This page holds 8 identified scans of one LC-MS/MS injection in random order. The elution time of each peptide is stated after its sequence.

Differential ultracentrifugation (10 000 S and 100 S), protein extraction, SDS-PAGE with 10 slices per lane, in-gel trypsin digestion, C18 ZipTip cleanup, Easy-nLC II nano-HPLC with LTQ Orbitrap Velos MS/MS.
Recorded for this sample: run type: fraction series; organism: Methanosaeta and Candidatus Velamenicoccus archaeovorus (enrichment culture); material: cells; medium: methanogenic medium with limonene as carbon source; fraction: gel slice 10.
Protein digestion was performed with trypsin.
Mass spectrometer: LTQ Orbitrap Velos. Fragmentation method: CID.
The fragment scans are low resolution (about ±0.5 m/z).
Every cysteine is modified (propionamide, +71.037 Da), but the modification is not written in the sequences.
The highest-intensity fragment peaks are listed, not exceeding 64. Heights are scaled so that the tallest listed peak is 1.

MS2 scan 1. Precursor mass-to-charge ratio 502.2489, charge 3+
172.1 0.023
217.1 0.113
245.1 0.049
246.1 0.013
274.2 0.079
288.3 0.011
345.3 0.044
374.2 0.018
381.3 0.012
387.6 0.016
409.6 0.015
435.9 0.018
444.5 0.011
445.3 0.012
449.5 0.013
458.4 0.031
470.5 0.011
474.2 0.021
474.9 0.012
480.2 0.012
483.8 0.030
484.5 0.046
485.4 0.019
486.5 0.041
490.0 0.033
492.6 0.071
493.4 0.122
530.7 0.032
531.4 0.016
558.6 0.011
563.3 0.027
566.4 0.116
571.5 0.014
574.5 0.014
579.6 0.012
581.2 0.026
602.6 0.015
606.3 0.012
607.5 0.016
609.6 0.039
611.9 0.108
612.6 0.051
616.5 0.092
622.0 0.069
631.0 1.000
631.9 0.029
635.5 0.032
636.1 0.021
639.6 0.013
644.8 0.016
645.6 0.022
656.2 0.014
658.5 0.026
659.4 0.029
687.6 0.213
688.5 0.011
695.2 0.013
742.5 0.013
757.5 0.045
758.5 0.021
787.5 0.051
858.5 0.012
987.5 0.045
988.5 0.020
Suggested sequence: MIEALEDADKDVR
How sure: very high, 99%
Peak identities:
217.1: a2
245.1: b2
274.2: y2
474.2: y8^2+
530.7: y9^2+
566.4: y10^2+
616.5: b11^2+
631.0: y11^2+
687.6: y12^2+
RT: 41.1 min

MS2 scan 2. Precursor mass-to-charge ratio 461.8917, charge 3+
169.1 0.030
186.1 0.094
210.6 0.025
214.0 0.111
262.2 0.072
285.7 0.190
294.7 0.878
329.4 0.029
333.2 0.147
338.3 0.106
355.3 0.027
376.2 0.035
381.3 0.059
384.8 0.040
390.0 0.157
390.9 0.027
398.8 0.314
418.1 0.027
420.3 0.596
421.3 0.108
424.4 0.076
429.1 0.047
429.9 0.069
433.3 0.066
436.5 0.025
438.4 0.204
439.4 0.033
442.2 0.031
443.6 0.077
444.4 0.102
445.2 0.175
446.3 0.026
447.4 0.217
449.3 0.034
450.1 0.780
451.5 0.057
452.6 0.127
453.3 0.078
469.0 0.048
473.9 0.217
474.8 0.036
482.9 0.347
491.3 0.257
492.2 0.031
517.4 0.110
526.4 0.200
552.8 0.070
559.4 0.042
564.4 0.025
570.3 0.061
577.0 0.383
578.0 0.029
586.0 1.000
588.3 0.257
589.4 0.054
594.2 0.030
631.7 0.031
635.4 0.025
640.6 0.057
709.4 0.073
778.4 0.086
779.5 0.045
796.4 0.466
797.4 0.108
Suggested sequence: NVVHGSDSPASASR
How sure: very high, 99%
Peak identities:
186.1: a2
214.0: b2
262.2: y2
294.7: y6^2+
333.2: y3
338.3: y7^2+
355.3: b7^2+
398.8: b8^2+
420.3: y4
421.3: y4 isotope
438.4: b9-18^2+
447.4: b9^2+
473.9: b10-18^2+
482.9: b10^2+
491.3: y5
492.2: y5 isotope
517.4: b11-18^2+
526.4: b11^2+
570.3: y6-18
577.0: y12-18^2+
586.0: y12^2+
588.3: y6
589.4: y6 isotope
635.4: y13^2+
709.4: b7
778.4: b8-18
779.5: b8-18 isotope
796.4: b8
797.4: b8 isotope
RT: 11.0 min

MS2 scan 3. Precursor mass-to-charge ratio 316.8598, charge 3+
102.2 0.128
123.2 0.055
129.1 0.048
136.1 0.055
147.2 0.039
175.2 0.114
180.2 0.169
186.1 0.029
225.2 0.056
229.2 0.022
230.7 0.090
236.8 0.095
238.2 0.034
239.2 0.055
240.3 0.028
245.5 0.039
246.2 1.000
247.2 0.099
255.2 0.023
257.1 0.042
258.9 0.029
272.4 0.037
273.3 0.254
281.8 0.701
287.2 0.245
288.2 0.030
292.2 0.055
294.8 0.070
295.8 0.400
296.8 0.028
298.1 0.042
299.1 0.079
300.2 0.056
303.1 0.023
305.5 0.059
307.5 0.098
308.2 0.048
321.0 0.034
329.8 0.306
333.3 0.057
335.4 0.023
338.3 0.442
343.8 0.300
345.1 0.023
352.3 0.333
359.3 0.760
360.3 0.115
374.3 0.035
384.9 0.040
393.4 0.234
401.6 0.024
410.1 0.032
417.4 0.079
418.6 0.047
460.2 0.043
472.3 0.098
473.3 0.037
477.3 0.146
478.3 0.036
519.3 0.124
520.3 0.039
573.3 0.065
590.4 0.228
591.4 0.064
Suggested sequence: YKGQLLAR
How sure: very high, 99%
Peak identities:
175.2: y1
180.2: y3^2+
229.2: y2-17
236.8: y4^2+
246.2: y2
292.2: b2
295.8: b5^2+
352.3: b6^2+
359.3: y3
360.3: y3 isotope
393.4: y7^2+
472.3: y4
473.3: y4 isotope
477.3: b4
478.3: b4 isotope
590.4: b5
591.4: b5 isotope
RT: 15.9 min

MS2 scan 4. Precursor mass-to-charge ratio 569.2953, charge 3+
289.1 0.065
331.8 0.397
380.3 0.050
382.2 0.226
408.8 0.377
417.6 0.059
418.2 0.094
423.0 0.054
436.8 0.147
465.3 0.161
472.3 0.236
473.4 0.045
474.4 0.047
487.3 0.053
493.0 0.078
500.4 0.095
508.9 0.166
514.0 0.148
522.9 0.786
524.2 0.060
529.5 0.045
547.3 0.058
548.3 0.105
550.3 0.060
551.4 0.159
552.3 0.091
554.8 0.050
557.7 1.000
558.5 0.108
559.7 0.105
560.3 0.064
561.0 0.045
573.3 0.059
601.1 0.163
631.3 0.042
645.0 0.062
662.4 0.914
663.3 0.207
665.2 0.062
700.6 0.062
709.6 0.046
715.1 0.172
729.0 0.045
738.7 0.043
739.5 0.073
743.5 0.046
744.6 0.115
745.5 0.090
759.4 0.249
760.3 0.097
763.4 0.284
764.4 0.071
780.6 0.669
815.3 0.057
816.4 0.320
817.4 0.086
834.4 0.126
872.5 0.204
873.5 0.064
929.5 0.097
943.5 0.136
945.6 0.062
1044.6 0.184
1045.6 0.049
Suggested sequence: KMVDVWLATPFEGGR
How sure: very high, 99%
Peak identities:
289.1: y3
331.8: y6^2+
380.3: b6^2+
382.2: y7^2+
408.8: y8-18^2+
418.2: y4
436.8: b7^2+
465.3: y9-18^2+
472.3: b8^2+
514.0: b9-18^2+
522.9: b9^2+
547.3: y5-18
548.3: y5-17
573.3: b5
645.0: b11^2+
662.4: y6
663.3: y6 isotope
709.6: b12^2+
715.1: y13-18^2+
759.4: b6
760.3: b6 isotope
763.4: y7
764.4: y7 isotope
780.6: y14-18^2+
834.4: y8
872.5: b7
873.5: b7 isotope
929.5: y9-18
943.5: b8
1044.6: b9
1045.6: b9 isotope
RT: 62.6 min

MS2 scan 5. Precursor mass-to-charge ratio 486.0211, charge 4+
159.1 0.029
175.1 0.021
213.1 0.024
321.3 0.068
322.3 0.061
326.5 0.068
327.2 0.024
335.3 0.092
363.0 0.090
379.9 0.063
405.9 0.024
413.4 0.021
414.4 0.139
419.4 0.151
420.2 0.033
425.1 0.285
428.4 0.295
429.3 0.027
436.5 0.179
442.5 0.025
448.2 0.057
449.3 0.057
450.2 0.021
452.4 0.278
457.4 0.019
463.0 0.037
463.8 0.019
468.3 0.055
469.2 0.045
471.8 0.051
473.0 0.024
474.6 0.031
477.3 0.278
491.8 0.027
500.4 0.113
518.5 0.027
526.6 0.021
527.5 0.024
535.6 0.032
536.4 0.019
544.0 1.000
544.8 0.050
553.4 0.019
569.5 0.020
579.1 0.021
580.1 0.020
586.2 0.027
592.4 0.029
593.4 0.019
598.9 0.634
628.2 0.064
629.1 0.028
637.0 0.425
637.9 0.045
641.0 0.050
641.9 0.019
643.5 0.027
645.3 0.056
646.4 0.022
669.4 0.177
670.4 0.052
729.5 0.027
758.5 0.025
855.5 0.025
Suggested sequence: IRVDNAWSQIDVQLKR
How sure: very high, 99%
Peak identities:
159.1: imm(W)
175.1: y1
335.3: b6^2+
363.0: y9^3+
425.1: y10^3+
428.4: b7^2+
436.5: y7^2+
471.8: b8^2+
500.4: y8^2+
544.0: y9^2+
592.4: b10^2+
637.0: y10^2+
643.5: y5
669.4: b6
670.4: b6 isotope
729.5: y12^2+
758.5: y6
855.5: b7
RT: 50.6 min

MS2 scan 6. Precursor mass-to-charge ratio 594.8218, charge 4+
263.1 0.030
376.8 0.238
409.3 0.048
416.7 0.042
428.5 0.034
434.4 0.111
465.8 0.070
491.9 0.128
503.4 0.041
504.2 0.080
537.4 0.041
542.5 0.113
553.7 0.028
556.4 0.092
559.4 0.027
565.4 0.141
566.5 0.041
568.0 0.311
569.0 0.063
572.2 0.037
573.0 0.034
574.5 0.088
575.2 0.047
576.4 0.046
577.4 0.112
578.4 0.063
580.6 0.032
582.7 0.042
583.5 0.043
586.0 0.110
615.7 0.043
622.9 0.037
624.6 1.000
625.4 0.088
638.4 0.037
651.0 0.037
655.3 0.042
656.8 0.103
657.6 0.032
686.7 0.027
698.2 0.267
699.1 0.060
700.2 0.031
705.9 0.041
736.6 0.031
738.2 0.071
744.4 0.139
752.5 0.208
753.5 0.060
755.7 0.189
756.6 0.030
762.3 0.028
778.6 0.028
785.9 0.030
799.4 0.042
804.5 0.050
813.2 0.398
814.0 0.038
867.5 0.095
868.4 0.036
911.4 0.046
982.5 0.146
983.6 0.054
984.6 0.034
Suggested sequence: AKRPLLVVGAELFDDPVM(ox)FDK
How sure: very high, 99%
Peak identities:
376.8: y6^2+
409.3: y3
434.4: y7^2+
491.9: y8^2+
542.5: b15^3+
556.4: y4
565.4: y9^2+
568.0: b11^2+
624.6: b12^2+
655.3: y5
656.8: b18^3+
698.2: b13^2+
744.4: b20^3+
752.5: y6
753.5: y6 isotope
755.7: b14^2+
778.6: b7
813.2: b15^2+
867.5: y7
868.4: y7 isotope
982.5: y8
983.6: y8 isotope
RT: 66.3 min

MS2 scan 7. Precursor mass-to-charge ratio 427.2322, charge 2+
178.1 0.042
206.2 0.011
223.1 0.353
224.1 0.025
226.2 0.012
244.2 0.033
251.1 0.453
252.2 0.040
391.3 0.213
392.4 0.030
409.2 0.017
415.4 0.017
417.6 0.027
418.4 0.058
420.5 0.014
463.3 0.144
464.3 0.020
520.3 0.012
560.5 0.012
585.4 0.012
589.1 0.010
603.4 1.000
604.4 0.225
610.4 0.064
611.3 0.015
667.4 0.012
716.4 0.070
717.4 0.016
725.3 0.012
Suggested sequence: HIPDFPK
How sure: very high, 98%
Peak identities:
223.1: a2
244.2: y2
251.1: b2
391.3: y3
392.4: y3 isotope
418.4: prec-18^2+
463.3: b4
464.3: b4 isotope
603.4: y5
604.4: y5 isotope
610.4: b5
611.3: b5 isotope
716.4: y6
717.4: y6 isotope
RT: 26.4 min

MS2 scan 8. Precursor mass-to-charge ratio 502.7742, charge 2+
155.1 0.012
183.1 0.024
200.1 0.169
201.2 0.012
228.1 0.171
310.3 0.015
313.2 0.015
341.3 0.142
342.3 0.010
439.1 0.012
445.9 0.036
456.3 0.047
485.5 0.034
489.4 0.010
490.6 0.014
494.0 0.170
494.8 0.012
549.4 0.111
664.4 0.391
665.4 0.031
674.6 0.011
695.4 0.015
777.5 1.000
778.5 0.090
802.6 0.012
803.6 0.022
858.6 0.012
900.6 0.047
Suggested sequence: NLLDPAAYK
How sure: very high, 99%
Peak identities:
200.1: a2
228.1: b2
310.3: y2
341.3: b3
445.9: y8^2+
456.3: b4
494.0: prec-18^2+
549.4: y5
664.4: y6
665.4: y6 isotope
695.4: b7
777.5: y7
778.5: y7 isotope
RT: 44.6 min